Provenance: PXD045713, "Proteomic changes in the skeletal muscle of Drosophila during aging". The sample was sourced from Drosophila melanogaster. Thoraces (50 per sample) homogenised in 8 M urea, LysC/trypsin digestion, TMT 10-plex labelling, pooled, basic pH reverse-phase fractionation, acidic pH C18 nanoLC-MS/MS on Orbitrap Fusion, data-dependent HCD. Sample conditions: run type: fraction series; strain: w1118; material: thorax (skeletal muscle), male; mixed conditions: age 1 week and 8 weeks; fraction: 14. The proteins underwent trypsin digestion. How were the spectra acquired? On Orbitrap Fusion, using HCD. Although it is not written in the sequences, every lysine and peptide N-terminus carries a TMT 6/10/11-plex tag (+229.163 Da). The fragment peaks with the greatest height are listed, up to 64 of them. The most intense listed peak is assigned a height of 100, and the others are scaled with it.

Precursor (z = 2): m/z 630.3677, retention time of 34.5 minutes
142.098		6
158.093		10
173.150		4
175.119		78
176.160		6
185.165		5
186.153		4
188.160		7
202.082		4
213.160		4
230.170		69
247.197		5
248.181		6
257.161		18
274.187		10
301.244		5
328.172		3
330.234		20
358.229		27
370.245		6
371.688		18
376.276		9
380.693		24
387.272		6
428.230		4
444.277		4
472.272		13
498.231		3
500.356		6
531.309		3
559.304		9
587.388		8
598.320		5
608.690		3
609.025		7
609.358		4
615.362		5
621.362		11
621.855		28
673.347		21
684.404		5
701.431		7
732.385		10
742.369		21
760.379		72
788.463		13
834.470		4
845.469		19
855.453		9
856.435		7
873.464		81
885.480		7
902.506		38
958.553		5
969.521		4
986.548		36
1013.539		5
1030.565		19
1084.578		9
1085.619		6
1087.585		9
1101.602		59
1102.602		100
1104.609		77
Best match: QNSNSLIVR [confident, 99%]
Molecular formula: C50[13C]4H95N16[15N]O17
Calculated monoisotopic mass: 1258.7196 Da
Bonds covered: 8 of 8
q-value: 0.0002
Measured neutral mass: 1258.721 Da
Residues whose order the peaks leave open: none
Annotation: 158.093 = y1-NH3; 175.119 = y1; 185.165 = IV-CO internal; 202.082 = NS internal; 213.160 = IV internal; 230.170 = intact tag; 257.161 = y2-NH3; 274.187 = y2; 330.234 = a1; 358.229 = b1; 370.245 = y3-NH3; 387.272 = y3; 444.277 = a2; 472.272 = b2; 500.356 = y4; 531.309 = a3; 559.304 = b3; 587.388 = y5; 621.362 = prec-H2O²⁺; 621.855 = prec-NH3²⁺; 673.347 = b4; 684.404 = y6-NH3; 701.431 = y6; 732.385 = a5; 742.369 = b5-H2O; 760.379 = b5; 788.463 = y7; 845.469 = a6; 855.453 = b6-H2O; 856.435 = b6-NH3; 873.464 = b6; 885.480 = y8-NH3; 902.506 = y8; 958.553 = a7; 969.521 = b7-NH3; 986.548 = b7; 1085.619 = b8